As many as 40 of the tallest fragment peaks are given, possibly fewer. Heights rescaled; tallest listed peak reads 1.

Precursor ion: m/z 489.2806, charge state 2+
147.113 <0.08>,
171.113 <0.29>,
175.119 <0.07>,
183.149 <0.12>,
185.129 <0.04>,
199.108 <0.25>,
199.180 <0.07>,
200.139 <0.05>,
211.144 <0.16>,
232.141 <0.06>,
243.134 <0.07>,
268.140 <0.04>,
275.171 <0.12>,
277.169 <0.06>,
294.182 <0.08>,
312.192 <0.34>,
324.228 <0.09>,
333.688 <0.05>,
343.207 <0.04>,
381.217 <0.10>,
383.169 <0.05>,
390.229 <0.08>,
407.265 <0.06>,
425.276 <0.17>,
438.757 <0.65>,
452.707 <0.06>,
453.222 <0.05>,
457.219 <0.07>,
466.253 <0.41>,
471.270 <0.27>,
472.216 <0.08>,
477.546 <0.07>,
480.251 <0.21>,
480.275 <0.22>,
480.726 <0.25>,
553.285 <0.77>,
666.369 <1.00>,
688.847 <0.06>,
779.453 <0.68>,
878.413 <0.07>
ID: TPILSPHGR - very high
Elemental formula: C43H72N14O12 | Error: +1.3 ppm | Share of listed intensity explained: 75% | Bonds covered: 7 of 8 | Measured neutral mass: 976.547 Da
Peaks accounted for: a2 171.113, y1 175.119, int PI-CO 183.149, b2 199.108, int PI 211.144, y2 232.141, y5-H2O++ 268.140, b3-H2O 294.182, b3 312.192, int PIL 324.228, y6++ 333.688, y7++ 390.229, b4-H2O 407.265, b4 425.276, y8++ 438.757, y4 466.253, p-H2O++ 480.275, y5 553.285, y6 666.369, y7 779.453

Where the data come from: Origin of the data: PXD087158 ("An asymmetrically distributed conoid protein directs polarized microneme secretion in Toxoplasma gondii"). The sample analysed here came from Toxoplasma gondii ME49. Conditions of this sample: extract: streptavidin enrichment of biotinylated proteins, in-gel tryptic digest. The protease here was trypsin.